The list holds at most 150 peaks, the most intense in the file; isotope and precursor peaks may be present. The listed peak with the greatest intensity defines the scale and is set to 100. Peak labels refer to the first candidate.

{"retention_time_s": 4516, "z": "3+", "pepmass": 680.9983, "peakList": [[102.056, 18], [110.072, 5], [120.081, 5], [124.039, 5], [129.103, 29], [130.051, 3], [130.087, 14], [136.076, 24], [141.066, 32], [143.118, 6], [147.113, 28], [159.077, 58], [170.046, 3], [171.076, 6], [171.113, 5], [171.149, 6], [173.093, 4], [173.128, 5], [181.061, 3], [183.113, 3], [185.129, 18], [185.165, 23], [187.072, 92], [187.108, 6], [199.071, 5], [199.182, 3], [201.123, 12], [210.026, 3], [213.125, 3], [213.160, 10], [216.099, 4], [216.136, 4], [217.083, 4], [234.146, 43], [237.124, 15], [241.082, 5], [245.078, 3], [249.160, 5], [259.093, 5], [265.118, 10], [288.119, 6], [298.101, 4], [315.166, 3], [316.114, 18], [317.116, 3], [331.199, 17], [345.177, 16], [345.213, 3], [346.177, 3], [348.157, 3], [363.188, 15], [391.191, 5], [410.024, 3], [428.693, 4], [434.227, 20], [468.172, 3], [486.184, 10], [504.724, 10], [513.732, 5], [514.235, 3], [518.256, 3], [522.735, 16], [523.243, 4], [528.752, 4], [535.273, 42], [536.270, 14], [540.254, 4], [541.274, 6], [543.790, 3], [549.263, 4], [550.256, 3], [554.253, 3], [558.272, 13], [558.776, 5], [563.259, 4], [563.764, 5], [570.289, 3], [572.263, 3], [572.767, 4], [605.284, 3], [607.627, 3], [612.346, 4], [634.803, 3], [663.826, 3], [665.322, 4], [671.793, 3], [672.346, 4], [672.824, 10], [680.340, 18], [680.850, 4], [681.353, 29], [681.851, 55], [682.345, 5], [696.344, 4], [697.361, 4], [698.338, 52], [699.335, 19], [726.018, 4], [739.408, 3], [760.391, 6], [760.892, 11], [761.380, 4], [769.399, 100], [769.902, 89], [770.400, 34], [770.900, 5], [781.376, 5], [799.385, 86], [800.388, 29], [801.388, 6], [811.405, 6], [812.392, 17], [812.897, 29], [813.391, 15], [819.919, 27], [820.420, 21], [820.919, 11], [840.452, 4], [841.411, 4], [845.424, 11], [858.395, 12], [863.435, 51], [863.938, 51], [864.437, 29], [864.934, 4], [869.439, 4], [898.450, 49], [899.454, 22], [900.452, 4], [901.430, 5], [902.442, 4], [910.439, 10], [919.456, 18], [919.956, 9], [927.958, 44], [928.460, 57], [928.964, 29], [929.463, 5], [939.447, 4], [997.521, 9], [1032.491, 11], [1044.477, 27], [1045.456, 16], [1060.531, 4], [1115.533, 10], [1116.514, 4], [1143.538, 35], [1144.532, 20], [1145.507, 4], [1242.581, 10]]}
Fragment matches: y1 +K = 147.113; y2 +S = 234.146; y3 +E = 363.188; y4 +A = 434.227; y5 +T = 535.273; y6 +Y = 698.338; y7 +T = 799.385; y8 +V = 898.450; y9 +V = 997.521; y14 2+ = 769.399; y15 2+ +T = 819.919; y16 2+ +S = 863.435; y17 2+ +E = 927.958; b2 +GE = 187.072; b3 +E = 316.114; b8 = 858.395; b10 2+ +DA = 522.735; b11 +V = 1143.538; b11 2+ = 572.263; y1-H2O = 129.103; y1-NH3 = 130.087; y2-H2O = 216.136; y3-H2O = 345.177; y3-H2O 2+ = 173.093; y7-H2O = 781.376; y7-H2O 2+ = 391.191; y14-H2O 2+ = 760.391; y14-NH3 2+ = 760.892; y15-NH3 2+ = 811.405; y17-NH3 2+ = 919.456; b3-H2O = 298.101; b5-H2O = 486.184; b10-H2O 2+ = 513.732; b11-H2O 2+ = 563.259; a2 = 159.077; a3 = 288.119; a11 = 1115.533; AV-CO internal = 143.118; AV internal = 171.113; VT-CO internal = 173.128; VT-H2O internal = 183.113; ES-H2O internal = 199.071; VT internal = 201.123; ES internal = 217.083; TY-CO internal = 237.124; EE-H2O internal = 241.082; EE internal = 259.093; TY internal = 265.118; PTRDA internal = 541.274; immonium E = 102.056; immonium Y = 136.076; b3 iso1 = 317.116; y3-H2O iso1 = 346.177; b10-H2O 2+ iso1 = 514.235; b11-H2O 2+ iso1 = 563.764; b11 2+ iso1 = 572.767; y6 iso1 = 699.335; y14 2+ iso1 = 769.902; y14 2+ iso2 = 770.400; y14 2+ iso3 = 770.900; y7 iso1 = 800.388; y7 iso2 = 801.388; y15 2+ iso1 = 820.420; y15 2+ iso2 = 820.919; y16 2+ iso1 = 863.938; y16 2+ iso2 = 864.437; y16 2+ iso3 = 864.934; y8 iso1 = 899.454; y8 iso2 = 900.452; y17-NH3 2+ iso1 = 919.956; y17 2+ iso1 = 928.460; y17 2+ iso2 = 928.964; y17 2+ iso3 = 929.463; b11 iso1 = 1144.532
Peptide: GEESTPTRDAVVTYTAESK, almost certain, 99%
Modifications: none | Chemical formula: C85H137N23O35 | Error: +4.1 ppm | Protein's organism: Homo sapiens | Observed mass: 2039.973 Da

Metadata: The biological material was derived from Homo sapiens. Recorded for this sample: material: colorectal tissue, microdissected cells (FFPE); clinical group: adenoma. Frag. method: HCD.